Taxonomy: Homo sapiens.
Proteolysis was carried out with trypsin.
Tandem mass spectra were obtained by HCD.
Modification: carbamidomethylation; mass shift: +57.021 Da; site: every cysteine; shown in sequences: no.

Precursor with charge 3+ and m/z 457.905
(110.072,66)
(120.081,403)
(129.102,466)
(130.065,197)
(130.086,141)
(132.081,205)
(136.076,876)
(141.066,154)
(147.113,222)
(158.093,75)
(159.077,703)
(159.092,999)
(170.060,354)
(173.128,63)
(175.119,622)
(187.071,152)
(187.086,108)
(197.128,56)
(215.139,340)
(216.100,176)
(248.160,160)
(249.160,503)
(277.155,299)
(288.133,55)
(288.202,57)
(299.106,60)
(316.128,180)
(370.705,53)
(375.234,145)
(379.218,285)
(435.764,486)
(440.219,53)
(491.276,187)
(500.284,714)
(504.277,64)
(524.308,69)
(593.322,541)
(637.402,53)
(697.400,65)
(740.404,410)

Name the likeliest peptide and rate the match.
DAWEIPRESLR (confidence 0.99)

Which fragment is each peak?
imm(W): 159.092
y8 2+: 500.284
a2: 159.077
y1: 175.119
y9 2+: 593.322
y7 2+: 435.764
y6-NH3: 740.404
y6 2+: 379.218
y8-H2O 2+: 491.276
WE internal: 316.128
b2: 187.071
y3: 375.234
y1-NH3: 158.093
y4: 504.277
y2: 288.202
WE-CO internal: 288.133
y6-NH3 2+: 370.705

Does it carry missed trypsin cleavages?
1, C-terminal to R7.

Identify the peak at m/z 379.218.
The peak at m/z 379.218 is y6 2+: the last 6 residues (PRESLR), charge 2+.

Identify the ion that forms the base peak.
For m/z 159.092, the assignment is imm(W): the immonium ion of tryptophan.